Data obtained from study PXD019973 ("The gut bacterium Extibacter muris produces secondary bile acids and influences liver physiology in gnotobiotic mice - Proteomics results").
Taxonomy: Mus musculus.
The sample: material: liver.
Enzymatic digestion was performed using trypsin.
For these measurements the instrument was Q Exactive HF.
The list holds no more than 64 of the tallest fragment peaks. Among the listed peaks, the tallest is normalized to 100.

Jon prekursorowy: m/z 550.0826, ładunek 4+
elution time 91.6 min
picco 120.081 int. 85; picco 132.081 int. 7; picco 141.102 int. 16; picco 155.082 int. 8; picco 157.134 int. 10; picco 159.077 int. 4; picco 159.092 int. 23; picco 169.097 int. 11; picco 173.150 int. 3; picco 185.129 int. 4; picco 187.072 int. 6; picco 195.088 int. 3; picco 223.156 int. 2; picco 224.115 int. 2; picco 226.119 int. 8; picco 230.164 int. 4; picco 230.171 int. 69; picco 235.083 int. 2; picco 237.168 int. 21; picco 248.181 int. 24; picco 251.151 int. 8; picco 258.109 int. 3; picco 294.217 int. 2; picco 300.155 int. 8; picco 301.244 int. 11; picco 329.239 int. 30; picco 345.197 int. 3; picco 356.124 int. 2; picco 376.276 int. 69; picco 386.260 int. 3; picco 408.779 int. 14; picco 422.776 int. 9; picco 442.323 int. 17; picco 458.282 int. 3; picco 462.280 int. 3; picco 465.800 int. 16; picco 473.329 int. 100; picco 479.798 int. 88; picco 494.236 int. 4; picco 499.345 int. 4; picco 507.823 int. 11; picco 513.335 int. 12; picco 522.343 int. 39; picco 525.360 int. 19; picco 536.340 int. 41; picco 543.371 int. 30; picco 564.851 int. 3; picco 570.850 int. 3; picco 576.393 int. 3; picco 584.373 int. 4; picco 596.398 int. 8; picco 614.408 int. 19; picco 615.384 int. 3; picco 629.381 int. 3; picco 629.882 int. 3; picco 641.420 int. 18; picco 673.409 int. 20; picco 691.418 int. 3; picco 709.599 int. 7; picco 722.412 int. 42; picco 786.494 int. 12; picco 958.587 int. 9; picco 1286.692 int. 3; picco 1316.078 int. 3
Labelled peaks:
mz,ion
376.276,y1 +K(+229.16)
473.329,y2 +P
237.168,y2²⁺
641.420,y4 +PA
294.217,b1²⁺ +(+229.16)-K(+229.16)
422.776,b3²⁺ +AW
958.587,b4 +N
479.798,b4²⁺
536.340,b5²⁺ +I
629.381,b6²⁺ +W
722.412,b8²⁺ +AD
141.102,internal PA-CO
159.077,internal AD-CO
169.097,internal PA
187.072,internal AD
300.155,internal ADI
159.092,immonium W
230.171,intact tag
629.882,b6²⁺ M+1
Match: (+229.16)-K(+229.16)AWNIWADIPAPK(+229.16) (confident, 99%)
Chemical formula: C97[13C]12H168N21[15N]3O23; Theoretical neutral mass: 2196.3028 Da; Error: -0.7 ppm; Cleavages seen: 9 of 12; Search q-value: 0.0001; Protein match: Alpha-aminoadipic semialdehyde dehydrogenase (Aldh7a1, Q9DBF1); Taxon: Mus musculus; Order not fixed by the main ion series: A2-W3, A7-D8, P10-A11